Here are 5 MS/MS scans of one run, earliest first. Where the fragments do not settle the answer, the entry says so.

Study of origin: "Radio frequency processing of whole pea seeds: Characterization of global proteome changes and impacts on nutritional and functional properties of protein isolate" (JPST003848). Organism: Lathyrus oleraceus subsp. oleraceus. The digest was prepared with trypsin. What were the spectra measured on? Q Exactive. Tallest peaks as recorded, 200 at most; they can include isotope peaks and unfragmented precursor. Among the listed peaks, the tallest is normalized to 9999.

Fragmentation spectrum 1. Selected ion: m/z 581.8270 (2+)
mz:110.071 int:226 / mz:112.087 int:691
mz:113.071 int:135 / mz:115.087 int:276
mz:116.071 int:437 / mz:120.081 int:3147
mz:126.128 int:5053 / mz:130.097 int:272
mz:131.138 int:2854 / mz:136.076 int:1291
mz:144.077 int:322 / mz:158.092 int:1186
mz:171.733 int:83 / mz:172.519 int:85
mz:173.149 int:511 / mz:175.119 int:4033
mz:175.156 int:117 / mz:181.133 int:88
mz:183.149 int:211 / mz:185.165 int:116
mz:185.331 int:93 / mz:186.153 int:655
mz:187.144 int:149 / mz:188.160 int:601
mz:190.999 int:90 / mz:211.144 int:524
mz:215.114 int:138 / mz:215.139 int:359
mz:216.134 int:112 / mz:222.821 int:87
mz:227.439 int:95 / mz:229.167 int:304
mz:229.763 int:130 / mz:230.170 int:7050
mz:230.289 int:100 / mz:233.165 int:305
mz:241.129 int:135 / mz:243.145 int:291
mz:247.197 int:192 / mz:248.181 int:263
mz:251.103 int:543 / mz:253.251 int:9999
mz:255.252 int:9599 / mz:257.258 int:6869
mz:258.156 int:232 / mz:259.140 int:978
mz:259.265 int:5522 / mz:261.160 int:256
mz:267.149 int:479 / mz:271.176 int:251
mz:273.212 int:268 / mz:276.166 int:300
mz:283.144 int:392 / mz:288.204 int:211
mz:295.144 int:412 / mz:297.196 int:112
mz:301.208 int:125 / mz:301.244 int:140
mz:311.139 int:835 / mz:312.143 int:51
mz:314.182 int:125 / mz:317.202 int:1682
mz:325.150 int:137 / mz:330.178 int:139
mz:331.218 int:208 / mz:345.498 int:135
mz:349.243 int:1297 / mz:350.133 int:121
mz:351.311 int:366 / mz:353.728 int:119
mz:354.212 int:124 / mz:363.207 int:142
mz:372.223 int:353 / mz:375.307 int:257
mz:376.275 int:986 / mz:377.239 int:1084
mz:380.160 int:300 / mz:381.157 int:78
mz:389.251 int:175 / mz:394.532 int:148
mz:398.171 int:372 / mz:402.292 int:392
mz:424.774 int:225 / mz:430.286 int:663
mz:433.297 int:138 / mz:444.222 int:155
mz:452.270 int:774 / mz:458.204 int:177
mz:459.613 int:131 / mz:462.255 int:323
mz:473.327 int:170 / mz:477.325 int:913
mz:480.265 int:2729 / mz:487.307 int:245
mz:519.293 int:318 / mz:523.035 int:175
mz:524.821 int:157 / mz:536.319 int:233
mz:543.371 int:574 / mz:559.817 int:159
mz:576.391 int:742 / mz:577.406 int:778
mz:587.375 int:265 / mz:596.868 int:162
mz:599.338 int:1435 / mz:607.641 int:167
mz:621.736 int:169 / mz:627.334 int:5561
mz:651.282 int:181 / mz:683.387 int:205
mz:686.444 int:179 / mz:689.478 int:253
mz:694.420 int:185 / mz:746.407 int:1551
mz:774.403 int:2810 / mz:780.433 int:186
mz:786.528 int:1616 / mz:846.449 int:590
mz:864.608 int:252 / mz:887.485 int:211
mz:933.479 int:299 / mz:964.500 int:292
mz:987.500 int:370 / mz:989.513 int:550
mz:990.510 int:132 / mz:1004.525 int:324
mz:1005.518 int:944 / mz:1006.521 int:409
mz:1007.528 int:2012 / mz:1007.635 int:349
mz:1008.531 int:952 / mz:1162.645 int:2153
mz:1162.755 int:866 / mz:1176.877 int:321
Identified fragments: 175.119 y1 +R | 276.166 y2 +T | 389.251 y3 +L | 536.319 y4 +F | 683.387 y5 +F | 846.449 y6 +Y | 317.202 b1 +[TMT6plex]-S | 480.265 b2 +Y | 627.334 b3 +F | 774.403 b4 +F | 887.485 b5 +L | 158.092 y1-NH3 | 258.156 y2-H2O | 259.140 y2-NH3 | 372.223 y3-NH3 | 519.293 y4-NH3 | 462.255 b2-H2O | 452.270 a2 | 599.338 a3 | 746.407 a4 | 1162.645 precursor | 458.204 int YFF | 112.087 R-NH3 immonium | 120.081 F immonium | 136.076 Y immonium | 230.170 tag ion | 126.128 tag reporter | 131.138 tag reporter
Peptide matches:
1. [TMT6plex]-SYFFLTR: 0.99
PTMs: a TMT 6/10/11-plex tag on the N-terminus
Intensity explained: 42%
Protein match: NADPH-dependent aldehyde reductase 1 (KIW84_030484, A0A9D4XPH4)
Residues: 161-167
Species: Pisum sativum
Stretches of unproven order: none

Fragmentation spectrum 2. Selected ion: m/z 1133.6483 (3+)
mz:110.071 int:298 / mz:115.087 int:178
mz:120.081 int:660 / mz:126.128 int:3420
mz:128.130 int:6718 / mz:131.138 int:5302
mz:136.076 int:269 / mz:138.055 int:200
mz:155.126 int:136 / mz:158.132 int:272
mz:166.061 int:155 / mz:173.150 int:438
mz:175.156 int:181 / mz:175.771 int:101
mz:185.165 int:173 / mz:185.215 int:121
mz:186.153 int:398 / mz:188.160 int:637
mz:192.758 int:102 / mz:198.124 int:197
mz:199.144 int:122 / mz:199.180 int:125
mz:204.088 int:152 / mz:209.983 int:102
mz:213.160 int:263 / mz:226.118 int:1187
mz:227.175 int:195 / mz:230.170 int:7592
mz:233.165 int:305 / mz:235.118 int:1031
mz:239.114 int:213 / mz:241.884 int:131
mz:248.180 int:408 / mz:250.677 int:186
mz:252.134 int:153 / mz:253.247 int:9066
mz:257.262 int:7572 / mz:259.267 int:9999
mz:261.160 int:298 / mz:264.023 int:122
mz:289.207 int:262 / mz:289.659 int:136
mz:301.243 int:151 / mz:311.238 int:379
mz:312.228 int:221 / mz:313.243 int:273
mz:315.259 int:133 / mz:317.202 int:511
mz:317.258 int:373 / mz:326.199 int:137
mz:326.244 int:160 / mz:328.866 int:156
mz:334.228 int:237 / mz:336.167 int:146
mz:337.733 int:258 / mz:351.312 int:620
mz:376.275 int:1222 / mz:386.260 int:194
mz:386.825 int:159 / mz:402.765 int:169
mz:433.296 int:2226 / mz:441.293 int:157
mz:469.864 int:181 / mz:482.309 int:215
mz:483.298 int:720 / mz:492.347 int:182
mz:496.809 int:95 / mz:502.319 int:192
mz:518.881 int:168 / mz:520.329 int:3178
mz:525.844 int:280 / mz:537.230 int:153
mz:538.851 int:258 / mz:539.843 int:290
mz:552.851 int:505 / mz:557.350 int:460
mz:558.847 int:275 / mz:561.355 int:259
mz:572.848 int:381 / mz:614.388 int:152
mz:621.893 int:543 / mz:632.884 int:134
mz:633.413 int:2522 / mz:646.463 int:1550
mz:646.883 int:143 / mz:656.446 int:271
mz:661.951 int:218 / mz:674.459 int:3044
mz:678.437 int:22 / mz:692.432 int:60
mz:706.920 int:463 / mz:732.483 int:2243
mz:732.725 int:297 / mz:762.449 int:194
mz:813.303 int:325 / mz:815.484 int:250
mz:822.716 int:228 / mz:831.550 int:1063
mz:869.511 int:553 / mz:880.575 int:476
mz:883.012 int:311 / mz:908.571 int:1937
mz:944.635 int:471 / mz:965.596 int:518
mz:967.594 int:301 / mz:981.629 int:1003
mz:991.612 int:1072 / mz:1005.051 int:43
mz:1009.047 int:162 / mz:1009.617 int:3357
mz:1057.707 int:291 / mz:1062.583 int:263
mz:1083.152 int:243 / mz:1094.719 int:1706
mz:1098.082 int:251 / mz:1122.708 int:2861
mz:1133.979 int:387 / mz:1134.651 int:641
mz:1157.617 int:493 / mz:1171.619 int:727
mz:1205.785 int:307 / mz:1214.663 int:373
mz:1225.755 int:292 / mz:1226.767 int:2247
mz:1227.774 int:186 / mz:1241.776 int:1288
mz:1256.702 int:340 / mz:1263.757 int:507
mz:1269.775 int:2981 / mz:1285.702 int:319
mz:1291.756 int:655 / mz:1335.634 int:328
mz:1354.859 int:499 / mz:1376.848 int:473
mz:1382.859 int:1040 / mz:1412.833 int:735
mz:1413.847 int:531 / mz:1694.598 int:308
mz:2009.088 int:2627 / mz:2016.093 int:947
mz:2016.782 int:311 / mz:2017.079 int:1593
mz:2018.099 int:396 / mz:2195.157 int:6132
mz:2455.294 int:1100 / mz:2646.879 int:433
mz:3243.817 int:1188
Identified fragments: 376.275 y1 +K[TMT6plex] | 433.296 y2 +G | 520.329 y3 +S | 633.413 y4 +L | 732.483 y5 +V | 831.550 y6 +V | 944.635 y7 +L | 1057.707 y8 +I | 2017.079 y16 | 1009.047 y16++ | 317.202 b1 +[TMT6plex]-S | 674.459 b2 +K[TMT6plex] | 337.733 b2++ | 386.260 b3++ +P | 908.571 b4 +H | 1009.617 b5 +T | 1122.708 b6 +L | 1269.775 b7 +F | 1382.859 b8 +L | 2009.088 b13 | 1005.051 b13++ | 2195.157 b15 +AD | 1098.082 b15++ | 1171.619 b16++ +F | 2455.294 b17 +I | 502.319 y3-H2O | 656.446 b2-H2O | 991.612 b5-H2O | 552.851 b6-H2O++ | 289.207 a1 | 646.463 a2 | 880.575 a4 | 981.629 a5 | 1241.776 a7 | 1354.859 a8 | 185.165 int LV-CO | 198.124 int PQ-CO | 199.144 int VV | 199.180 int IL-CO | 213.160 int LV | 226.118 int PQ | 227.175 int IL | 233.165 int LF-CO | 235.118 int PH | 239.114 int HT | 261.160 int LF | 312.228 int LVV | 326.244 int ILV | 336.167 int PHT | 110.071 H immonium | 120.081 F immonium | 136.076 Y immonium | 230.170 tag ion | 126.128 tag reporter | 128.130 tag reporter | 131.138 tag reporter | 2018.099 y16 M+1
Peptide matches:
1. [TMT6plex]-SK[TMT6plex]PHTLFLPQYTDADFILVVLSGK[TMT6plex], carrying a sodium ion in place of a proton (+21.982 Da) at an undetermined site: 0.45
2. [TMT6plex]-SK[TMT6plex]PHTIFLPQYTDADFILVVLSGK[TMT6plex] with a sodium ion in place of a proton (+21.982 Da) (unlocalised): 0.45

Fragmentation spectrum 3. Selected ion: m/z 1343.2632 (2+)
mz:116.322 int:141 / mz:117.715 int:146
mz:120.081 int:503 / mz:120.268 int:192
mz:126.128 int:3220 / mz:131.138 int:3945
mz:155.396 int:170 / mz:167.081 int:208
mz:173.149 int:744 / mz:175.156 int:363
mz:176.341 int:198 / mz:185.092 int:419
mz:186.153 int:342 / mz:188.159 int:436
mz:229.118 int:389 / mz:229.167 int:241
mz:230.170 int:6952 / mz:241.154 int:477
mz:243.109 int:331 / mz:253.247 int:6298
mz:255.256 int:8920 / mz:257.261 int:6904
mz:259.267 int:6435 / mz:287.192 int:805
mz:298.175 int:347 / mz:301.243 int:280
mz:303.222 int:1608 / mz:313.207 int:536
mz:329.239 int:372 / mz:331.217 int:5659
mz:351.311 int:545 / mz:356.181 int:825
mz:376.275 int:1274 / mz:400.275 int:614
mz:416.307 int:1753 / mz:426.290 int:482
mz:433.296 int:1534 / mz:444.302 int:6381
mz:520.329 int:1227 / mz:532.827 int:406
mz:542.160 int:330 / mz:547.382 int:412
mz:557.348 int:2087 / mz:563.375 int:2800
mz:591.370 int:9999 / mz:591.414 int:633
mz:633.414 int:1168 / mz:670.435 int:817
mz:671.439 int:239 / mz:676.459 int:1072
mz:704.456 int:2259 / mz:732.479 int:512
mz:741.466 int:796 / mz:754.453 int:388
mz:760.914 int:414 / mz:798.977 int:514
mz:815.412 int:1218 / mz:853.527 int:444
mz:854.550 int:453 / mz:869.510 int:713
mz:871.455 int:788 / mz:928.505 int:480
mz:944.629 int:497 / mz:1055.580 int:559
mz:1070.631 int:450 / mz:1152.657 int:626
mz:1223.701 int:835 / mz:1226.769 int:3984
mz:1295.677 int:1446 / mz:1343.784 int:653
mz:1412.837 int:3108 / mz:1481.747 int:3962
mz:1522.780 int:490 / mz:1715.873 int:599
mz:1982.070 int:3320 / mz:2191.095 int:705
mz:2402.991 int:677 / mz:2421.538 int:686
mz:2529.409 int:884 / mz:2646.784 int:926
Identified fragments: 376.275 y1 +K[+229.1629] | 433.296 y2 +G | 520.329 y3 +S | 633.414 y4 +L | 732.479 y5 +V | 944.629 y7 +LV | 331.217 b1 +[+229.1629]-T | 444.302 b2 +L | 591.370 b3 +F | 704.456 b4 +L | 426.290 b2-H2O | 303.222 a1 | 416.307 a2 | 563.375 a3 | 676.459 a4 | 120.081 F immonium | 230.170 tag ion | 126.128 tag reporter | 131.138 tag reporter
Peptide matches:
1. [+229.1629]-TLFLPQC[+45.9877]TDADFILVVLSGK[+229.1629] selected as M+1: 0.85
Protein match: Vicilin (Q702P0)
Residues: 57-76
Species: Pisum sativum

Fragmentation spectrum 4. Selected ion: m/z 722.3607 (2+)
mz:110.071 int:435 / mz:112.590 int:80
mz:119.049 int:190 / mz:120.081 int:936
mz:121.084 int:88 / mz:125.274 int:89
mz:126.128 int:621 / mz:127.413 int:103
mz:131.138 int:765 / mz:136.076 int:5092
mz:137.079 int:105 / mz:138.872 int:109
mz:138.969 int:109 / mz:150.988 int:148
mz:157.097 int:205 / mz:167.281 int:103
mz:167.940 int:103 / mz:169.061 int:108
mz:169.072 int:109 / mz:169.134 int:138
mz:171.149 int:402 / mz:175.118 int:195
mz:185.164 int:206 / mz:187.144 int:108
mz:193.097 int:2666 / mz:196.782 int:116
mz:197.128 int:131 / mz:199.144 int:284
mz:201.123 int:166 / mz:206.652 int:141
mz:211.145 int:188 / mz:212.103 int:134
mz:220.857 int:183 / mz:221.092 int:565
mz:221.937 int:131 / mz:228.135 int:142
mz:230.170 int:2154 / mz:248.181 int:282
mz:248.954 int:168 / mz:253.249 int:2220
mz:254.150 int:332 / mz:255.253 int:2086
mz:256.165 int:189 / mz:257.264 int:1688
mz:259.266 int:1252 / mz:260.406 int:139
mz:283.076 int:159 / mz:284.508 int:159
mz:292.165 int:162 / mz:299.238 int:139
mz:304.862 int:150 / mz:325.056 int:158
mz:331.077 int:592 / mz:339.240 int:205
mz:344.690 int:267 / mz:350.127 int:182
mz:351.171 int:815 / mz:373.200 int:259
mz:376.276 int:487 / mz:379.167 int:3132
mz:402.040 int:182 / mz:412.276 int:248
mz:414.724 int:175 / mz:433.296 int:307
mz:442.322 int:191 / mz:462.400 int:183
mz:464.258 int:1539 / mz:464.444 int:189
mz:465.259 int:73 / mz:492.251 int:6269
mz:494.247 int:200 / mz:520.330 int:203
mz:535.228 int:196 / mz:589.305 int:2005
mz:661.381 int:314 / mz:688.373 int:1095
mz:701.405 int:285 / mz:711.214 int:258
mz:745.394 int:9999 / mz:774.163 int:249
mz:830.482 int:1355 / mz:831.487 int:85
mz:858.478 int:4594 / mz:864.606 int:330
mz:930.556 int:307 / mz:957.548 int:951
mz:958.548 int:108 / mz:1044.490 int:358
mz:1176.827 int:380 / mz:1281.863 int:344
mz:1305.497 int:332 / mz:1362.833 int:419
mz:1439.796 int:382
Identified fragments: 331.077 y2 +YC[+45.9877] | 379.167 b1 +[+229.1629]-C[+45.9877] | 492.251 b2 +I | 589.305 b3 +P | 688.373 b4 +V | 745.394 b5 +G | 858.478 b6 +L | 957.548 b7 +V | 351.171 a1 | 464.258 a2 | 830.482 a6 | 157.097 int VG | 169.134 int PV-CO | 171.149 int VV-CO | 193.097 int GY-CO | 197.128 int PV | 199.144 int VV | 211.145 int IP | 221.092 int GY | 254.150 int PVG | 256.165 int VVG | 136.076 Y immonium | 230.170 tag ion | 126.128 tag reporter | 131.138 tag reporter | 137.079 Y immonium M+1 | 465.259 a2 M+1 | 831.487 a6 M+1 | 958.548 b7 M+1
Peptide matches:
1. [+229.1629]-C[+45.9877]IPVGLVVGYC[+45.9877]: 0.70

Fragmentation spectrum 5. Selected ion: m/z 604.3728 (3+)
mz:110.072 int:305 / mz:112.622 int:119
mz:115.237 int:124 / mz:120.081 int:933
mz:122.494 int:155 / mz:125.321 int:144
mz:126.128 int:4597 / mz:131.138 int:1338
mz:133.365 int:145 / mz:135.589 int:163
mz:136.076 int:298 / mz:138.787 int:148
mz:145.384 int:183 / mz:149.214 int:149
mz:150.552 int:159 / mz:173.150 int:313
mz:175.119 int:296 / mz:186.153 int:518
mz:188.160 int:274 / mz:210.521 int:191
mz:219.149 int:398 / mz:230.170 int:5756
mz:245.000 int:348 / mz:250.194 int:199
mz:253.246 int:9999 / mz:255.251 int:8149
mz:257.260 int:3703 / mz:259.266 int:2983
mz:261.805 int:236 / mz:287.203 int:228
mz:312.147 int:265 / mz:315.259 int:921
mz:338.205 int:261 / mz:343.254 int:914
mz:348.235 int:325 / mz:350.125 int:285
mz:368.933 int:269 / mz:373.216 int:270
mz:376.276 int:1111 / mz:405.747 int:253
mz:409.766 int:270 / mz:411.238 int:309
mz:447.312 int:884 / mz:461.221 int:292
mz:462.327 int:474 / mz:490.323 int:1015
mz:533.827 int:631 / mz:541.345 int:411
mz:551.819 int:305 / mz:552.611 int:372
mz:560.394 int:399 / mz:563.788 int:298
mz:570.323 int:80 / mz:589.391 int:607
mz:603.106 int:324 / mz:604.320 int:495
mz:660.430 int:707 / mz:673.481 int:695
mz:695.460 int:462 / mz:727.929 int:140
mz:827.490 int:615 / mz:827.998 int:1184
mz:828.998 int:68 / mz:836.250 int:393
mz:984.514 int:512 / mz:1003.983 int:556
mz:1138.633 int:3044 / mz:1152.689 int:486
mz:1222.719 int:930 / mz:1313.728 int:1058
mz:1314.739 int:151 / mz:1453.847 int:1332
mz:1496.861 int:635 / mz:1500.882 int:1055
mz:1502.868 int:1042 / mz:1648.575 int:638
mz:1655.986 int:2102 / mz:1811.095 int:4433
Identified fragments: 376.276 y1 +K[TMT6plex] | 447.312 y2 +A | 560.394 y3 +L | 673.481 y4 +L | 405.747 y5++ +D[Cation:Na] | 1222.719 y9 | 343.254 b1 +[TMT6plex]-I | 490.323 b2 +F | 589.391 b3 +V | 660.430 b4 +A | 1138.633 b8 | 315.259 a1 | 462.327 a2 | 1811.095 precursor | 120.081 F immonium | 230.170 tag ion | 126.128 tag reporter | 131.138 tag reporter
Peptide matches:
1. [TMT6plex]-IFVAVIEDLLAK[TMT6plex] + a sodium ion in place of a proton (+21.982 Da) (site open): 0.90
Protein match: Pectin acetylesterase (KIW84_043262, A0A9D4XHF5)
Residues: 150-161
Species: Pisum sativum